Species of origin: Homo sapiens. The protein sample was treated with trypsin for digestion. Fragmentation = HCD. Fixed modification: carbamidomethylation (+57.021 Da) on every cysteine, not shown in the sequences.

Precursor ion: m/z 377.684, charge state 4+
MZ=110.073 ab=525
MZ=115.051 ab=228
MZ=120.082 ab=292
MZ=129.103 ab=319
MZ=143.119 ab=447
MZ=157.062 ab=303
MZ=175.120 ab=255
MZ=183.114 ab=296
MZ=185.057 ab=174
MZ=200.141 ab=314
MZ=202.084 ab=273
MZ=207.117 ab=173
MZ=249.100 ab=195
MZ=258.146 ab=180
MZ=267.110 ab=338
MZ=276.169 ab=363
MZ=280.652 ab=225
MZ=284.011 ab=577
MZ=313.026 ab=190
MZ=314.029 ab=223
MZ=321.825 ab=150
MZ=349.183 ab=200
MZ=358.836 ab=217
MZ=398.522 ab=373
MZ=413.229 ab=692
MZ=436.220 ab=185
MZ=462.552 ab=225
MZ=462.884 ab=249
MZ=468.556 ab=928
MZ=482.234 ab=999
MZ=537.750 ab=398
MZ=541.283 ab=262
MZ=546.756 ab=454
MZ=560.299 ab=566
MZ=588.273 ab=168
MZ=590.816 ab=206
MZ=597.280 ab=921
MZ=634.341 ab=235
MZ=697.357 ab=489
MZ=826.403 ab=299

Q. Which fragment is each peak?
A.
- y1, 175.120
- y2, 276.169
- y3, 413.229
- y3++, 207.117
- y4, 560.299
- y4++, 280.652
- y5, 697.357
- y5++, 349.183
- y6, 826.403
- y7++, 482.234
- y7+++, 321.825
- y8++, 546.756
- y9++, 597.280
- y9+++, 398.522
- y10+++, 436.220
- b2, 202.084
- y8-H2O++, 537.750
- y9-H2O++, 588.273
- b2-NH3, 185.057
- internal EH-H2O, 249.100
- internal EH, 267.110
- immonium H, 110.073
- immonium F, 120.082

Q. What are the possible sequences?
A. SNLTEHEHFHTR (high)

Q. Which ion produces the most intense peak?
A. The annotation at m/z 482.234 is y7++, which stands for the last 7 residues (HEHFHTR), charge 2+.